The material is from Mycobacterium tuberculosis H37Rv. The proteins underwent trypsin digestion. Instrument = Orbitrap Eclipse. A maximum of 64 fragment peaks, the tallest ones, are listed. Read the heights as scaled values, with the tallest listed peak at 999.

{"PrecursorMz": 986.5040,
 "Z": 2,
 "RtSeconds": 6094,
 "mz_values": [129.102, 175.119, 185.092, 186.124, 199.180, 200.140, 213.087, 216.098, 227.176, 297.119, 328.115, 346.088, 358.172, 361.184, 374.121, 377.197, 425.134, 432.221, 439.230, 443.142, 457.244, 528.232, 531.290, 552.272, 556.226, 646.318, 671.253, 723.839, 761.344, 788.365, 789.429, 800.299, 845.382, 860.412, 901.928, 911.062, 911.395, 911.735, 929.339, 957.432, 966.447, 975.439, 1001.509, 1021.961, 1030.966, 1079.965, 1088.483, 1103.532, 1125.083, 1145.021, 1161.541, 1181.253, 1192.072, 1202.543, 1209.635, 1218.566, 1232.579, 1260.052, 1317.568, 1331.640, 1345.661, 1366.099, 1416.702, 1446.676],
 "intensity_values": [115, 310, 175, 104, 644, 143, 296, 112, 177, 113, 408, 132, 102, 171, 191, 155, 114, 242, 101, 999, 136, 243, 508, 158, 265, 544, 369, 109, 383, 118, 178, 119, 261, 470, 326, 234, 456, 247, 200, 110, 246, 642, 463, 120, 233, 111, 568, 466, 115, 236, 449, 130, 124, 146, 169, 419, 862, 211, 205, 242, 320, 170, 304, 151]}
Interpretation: VAVNTAAIAC(cam)PDLLADMAR (prob. 90%)
Modified residues: carbamidomethylation on C10
Molecular formula: C83H142N24O27S2
Share of listed intensity explained: 18%
Backbone bonds with an ion: 8 of 18
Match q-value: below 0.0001
Stretches of unproven order: V1-A6, P11-D12, L13-D16, M17-A18
Peak annotations: 175.119 (y1), 377.197 (y3), 789.429 (y7), 1001.509 (y9), 1161.541 (y10), 1232.579 (y11), 1345.661 (y12), 1416.702 (y13)
Further peaks fit a co-eluting peptide: ILPDDDIDEELNEDLDKDVDDVAGER/3 at m/z 986.45, with 227.176 (b2), 361.184 (y3), 432.221 (y4), 531.290 (y5), 646.318 (y6), 761.344 (y7), 860.412 (y8), 975.439 (y9), 1103.532 (y10), 1218.566 (y11), 1331.640 (y12), 1446.676 (y13)